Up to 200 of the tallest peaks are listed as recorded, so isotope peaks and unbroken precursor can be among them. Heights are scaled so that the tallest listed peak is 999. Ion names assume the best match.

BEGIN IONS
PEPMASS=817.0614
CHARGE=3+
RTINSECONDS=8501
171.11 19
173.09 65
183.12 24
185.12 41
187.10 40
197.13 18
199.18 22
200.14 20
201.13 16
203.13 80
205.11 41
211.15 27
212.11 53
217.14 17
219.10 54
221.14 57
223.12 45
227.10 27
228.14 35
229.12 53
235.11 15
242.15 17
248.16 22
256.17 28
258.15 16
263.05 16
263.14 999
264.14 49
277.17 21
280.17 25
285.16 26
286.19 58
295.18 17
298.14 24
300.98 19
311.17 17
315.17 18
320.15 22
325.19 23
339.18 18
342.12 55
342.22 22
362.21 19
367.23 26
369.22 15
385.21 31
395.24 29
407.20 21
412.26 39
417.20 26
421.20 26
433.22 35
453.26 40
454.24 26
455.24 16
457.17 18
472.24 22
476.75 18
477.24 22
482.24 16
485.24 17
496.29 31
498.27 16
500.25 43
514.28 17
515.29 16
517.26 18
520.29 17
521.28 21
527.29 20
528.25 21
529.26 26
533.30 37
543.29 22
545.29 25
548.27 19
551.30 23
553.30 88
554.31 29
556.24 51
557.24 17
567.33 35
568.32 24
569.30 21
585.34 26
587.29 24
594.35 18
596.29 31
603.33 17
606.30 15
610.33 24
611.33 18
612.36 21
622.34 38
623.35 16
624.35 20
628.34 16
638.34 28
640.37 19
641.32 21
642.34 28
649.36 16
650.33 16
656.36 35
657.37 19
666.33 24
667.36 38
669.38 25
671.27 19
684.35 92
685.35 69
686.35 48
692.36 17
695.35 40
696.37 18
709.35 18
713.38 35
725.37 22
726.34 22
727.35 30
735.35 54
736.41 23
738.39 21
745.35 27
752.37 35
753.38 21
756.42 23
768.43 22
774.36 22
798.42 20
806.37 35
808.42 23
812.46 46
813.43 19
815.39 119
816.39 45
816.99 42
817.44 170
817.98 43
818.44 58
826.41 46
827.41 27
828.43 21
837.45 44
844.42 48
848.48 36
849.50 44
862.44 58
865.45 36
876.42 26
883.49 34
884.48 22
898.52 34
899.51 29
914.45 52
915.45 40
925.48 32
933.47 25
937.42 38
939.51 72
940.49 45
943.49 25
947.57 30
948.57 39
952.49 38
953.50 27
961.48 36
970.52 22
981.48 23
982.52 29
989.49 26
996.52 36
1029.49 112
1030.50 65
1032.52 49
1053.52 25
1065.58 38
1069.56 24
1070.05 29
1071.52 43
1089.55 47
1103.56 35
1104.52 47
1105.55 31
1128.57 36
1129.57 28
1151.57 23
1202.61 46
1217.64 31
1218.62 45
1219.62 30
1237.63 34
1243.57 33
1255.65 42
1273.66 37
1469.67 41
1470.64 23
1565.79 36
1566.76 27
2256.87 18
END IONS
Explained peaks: y2 (248.16) | y3 (395.24) | y4 (496.29) | y5 (553.30) | y6 (684.35) | y7 (815.39) | y8 (914.45) | y9 (1029.49) | y10 (1128.57) | y11 (1243.57) | y13 (1469.67) | y13++ (735.35) | b3 (256.17) | b4 (385.21) | b5 (548.27) | b6 (695.35) | b7 (752.37) | b8 (865.45) | y6-H2O (666.33) | y13-H2O++ (726.34) | y6 M+1 (685.35) | b7 M+1 (753.38) | y7 M+1 (816.39) | y8 M+1 (915.45) | y10 M+1 (1129.57)
Peptide call: GVVEYFGLDPEDVDVMMGTFTK, high
Error: +16.1 ppm
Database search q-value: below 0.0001
From protein: Serine palmitoyltransferase 2 (SPTLC2, O15270)
Observed mass: 2448.162 Da

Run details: Organism(s): Homo sapiens. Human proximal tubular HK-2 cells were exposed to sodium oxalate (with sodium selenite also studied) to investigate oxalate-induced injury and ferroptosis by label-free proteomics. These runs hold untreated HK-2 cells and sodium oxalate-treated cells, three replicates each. Conditions of this sample: strain: HK-2; material: cells. Digestion was done with trypsin. Instrument and fragmentation method: Q Exactive, HCD.